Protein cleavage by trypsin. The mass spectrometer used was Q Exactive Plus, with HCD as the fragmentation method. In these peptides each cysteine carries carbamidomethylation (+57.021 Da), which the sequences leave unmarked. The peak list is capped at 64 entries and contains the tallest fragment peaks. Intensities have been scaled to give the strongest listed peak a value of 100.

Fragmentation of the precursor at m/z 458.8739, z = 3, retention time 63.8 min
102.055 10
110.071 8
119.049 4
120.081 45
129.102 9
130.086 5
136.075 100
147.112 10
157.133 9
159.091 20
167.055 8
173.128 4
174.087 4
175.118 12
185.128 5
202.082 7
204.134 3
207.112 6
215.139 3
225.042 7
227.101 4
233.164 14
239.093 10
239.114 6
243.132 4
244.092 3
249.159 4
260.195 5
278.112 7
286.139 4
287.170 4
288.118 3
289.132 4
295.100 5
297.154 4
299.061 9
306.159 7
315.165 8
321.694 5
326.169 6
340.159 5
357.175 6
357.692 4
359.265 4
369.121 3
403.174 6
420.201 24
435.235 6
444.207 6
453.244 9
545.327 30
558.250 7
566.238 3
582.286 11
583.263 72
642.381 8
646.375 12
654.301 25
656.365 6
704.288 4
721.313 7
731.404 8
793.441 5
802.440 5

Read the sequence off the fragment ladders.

Precursor m/z 458.8739 at 3+ works out to 1373.600 Da neutral mass.

y series from the C-terminal end, starting value H2O + H+ (19.018):
y1 175.118: +156.100 = R
y2 306.159: +131.041 = M
y3 420.201: +114.042 = N
y4 583.263: +163.062 = Y
y5 654.301: +71.038 = A
Gap between the last y ion and the whole peptide (MH+): 720.31 = a gap, not read here

From a start of one proton (1.007), the b ions read from the N-terminal end:
b2 202.082: +201.075 = a gap (could be N + S, in either order)
b3 315.165: +113.083 = L/I
b4 444.207: +129.042 = E
b5 558.250: +114.043 = N
b6 721.313: +163.063 = Y

The steps fix {201.075}LENYAYNMR, where a mass stands for residues that they leave open. L stands for leucine or isoleucine, which have the same mass.

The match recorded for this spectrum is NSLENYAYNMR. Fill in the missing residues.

201.075: NS, 201.075 by calculation
Total: 1373.603 Da calculated, 1373.600 Da from the precursor.

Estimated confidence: 0.99
What each peak is:
ion	m/z
immonium Y	136.075
y4	583.263
y5	654.301
y3	420.201
y1	175.118
immonium E	102.055
b3	315.165
b2	202.082
y2	306.159
b5	558.250
b6	721.313
internal NY	278.112
b4	444.207
internal LEN	357.175
y3-NH3	403.174
a2	174.087
b6-NH3	704.288
y2-NH3	289.132
internal LE	243.132
b3-H2O	297.154
a3	287.170
internal LE-CO	215.139
internal EN	244.092
y4-NH3	566.238